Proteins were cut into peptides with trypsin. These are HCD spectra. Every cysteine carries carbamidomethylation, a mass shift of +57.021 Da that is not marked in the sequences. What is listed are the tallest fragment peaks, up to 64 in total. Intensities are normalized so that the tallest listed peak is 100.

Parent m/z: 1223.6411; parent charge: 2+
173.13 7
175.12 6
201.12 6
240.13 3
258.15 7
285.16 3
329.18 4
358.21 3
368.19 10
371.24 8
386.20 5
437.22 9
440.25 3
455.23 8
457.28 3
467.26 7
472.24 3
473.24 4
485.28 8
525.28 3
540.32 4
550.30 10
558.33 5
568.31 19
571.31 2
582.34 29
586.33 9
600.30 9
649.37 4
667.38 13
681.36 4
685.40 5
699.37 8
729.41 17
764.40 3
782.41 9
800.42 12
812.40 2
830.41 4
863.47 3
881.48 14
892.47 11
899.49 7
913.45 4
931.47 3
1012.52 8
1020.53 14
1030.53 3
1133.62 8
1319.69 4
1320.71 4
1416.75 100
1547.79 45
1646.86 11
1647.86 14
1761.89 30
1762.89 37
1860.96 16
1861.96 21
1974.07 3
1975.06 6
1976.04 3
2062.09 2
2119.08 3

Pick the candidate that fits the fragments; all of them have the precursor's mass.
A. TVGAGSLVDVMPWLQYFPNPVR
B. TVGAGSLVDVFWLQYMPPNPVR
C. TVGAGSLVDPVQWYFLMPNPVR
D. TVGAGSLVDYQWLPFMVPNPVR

Option A, TVGAGSLVDVMPWLQYFPNPVR. The b and y ion matches total 23 for A, 18 for B, 16 for C and 16 for D.

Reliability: high
Explained peaks: 175.12 -> y1, 371.24 -> y3, 582.34 -> y5, 729.41 -> y6, 892.47 -> y7, 1020.53 -> y8, 1133.62 -> y9, 1319.69 -> y10, 1416.75 -> y11, 1547.79 -> y12, 1646.86 -> y13, 1761.89 -> y14, 1860.96 -> y15, 201.12 -> b2, 258.15 -> b3, 329.18 -> b4, 386.20 -> b5, 473.24 -> b6, 586.33 -> b7, 685.40 -> b8, 800.42 -> b9, 899.49 -> b10, 1030.53 -> b11, 240.13 -> b3-H2O, 368.19 -> b5-H2O, 455.23 -> b6-H2O, 568.31 -> b7-H2O, 667.38 -> b8-H2O, 782.41 -> b9-H2O, 881.48 -> b10-H2O, 1012.52 -> b11-H2O, 173.13 -> a2, 358.21 -> a5, 558.33 -> a7, 285.16 -> internal VGAG, 1320.71 -> y10 iso1, 1647.86 -> y13 iso1, 1762.89 -> y14 iso1, 1861.96 -> y15 iso1